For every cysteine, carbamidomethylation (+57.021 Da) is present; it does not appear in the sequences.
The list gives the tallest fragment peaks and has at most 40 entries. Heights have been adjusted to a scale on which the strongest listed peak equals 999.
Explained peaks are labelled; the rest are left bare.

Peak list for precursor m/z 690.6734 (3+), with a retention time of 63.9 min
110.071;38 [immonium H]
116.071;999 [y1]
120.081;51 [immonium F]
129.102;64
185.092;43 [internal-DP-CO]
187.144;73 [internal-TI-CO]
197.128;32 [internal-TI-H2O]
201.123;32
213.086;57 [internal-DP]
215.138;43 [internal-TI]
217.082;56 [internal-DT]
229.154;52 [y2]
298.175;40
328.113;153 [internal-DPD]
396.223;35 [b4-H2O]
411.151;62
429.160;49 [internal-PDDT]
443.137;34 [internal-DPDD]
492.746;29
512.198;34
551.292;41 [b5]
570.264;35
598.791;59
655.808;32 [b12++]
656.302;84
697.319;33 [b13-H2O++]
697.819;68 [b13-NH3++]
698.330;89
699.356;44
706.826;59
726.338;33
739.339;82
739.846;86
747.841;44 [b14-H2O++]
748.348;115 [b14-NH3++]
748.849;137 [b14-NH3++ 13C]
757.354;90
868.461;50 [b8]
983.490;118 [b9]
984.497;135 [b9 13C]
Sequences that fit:
* DGKLHFGIDPDDTTITDLP [probable]
Modified residues: none
Monoisotopic mass: 2068.9953 Da
Precursor error: +1.5 ppm
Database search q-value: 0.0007
Source protein: Isoaspartyl peptidase/L-asparaginase (ASRGL1, Q7L266)
Observed mass: 2068.998 Da
Stretches of unproven order: D1-H5, F6-I8, P10-D12, T13-D17

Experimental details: The sample material stems from Homo sapiens. Recorded for this sample: run type: fraction series; material: kidney cortex biopsy, pooled; fraction: gel slice 22. The protease here was trypsin. Spectrometer: Q Exactive HF.